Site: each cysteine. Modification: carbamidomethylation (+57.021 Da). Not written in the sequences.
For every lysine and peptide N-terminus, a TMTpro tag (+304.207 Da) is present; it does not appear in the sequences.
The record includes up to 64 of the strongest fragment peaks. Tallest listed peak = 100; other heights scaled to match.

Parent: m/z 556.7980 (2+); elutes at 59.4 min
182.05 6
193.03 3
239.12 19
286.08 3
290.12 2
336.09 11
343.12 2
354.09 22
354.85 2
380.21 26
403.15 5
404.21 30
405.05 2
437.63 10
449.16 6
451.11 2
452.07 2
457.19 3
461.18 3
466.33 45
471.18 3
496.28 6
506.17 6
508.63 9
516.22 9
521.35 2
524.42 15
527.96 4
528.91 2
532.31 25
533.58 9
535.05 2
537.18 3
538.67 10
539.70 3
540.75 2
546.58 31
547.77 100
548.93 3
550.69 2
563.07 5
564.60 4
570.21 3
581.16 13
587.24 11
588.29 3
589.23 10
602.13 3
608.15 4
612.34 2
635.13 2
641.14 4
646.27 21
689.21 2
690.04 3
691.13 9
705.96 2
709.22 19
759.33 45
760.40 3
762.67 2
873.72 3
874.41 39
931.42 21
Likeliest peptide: VGAGGLDGY [99%]
PTMs: only the fixed ones | Theoretical neutral mass: 1111.5834 Da | Mass error: -1.8 ppm | Bond coverage: 8 of 8 | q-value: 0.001 | Protein match: Myosin-binding protein C, cardiac-type (MYBPC3, Q14896) | Protein's organism: Homo sapiens | Peptide ends: one end was not made by the enzyme
Fragment annotation: 182.05 is y1 | 239.12 is y2 | 336.09 is y3-18 | 354.09 is y3 | 404.21 is b1 | 405.05 is b1 13C | 449.16 is y4-18 | 461.18 is b2 | 506.17 is y5-18 | 532.31 is b3 | 547.77 is p-18(2+) | 563.07 is y6-18 | 581.16 is y6 | 589.23 is b4 | 646.27 is b5 | 691.13 is y8-18 | 709.22 is y8 | 759.33 is b6 | 760.40 is b6 13C | 874.41 is b7 | 931.42 is b8

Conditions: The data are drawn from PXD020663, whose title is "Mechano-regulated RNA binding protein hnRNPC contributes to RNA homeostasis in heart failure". Source organism: Homo sapiens. Digested with trypsin. Mass spectrometer Orbitrap Fusion Lumos, fragmentation CID. Fragment masses are of low resolution, good to about 0.5 m/z.